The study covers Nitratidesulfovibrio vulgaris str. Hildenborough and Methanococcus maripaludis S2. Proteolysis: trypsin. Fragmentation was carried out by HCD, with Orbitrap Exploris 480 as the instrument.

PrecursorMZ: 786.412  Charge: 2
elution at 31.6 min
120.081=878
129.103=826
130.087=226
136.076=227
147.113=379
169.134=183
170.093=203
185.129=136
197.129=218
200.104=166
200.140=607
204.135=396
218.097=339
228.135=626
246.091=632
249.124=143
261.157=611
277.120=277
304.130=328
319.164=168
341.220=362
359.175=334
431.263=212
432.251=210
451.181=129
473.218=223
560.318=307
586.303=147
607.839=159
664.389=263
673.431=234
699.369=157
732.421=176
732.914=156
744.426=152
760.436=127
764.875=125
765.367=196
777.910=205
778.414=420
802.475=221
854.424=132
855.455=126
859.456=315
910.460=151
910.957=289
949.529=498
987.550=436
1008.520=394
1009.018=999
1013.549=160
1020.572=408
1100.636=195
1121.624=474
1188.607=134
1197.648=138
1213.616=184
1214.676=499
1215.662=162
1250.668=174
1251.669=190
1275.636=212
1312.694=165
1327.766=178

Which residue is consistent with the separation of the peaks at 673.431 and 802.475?
Difference 129.044, in line with glutamate (E) (residue mass 129.043).

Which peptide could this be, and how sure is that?
SSFETAFELKLDGK
Match confidence: 0.90

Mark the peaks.
120.08  immonium F
129.10  y1-18
130.09  y1-17
147.11  y1
204.14  y2
304.13  b3-18
319.16  y3
432.25  y4
451.18  b4
673.43  y6
699.37  y12^2+
802.48  y7
949.53  y8
1020.57  y9
1121.62  y10
1250.67  y11
1251.67  y11 M+1

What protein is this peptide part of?
inorganic diphosphatase (ppaC, Q6M0Q0, Methanococcus maripaludis), residues 270 to 283.

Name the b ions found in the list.
b4.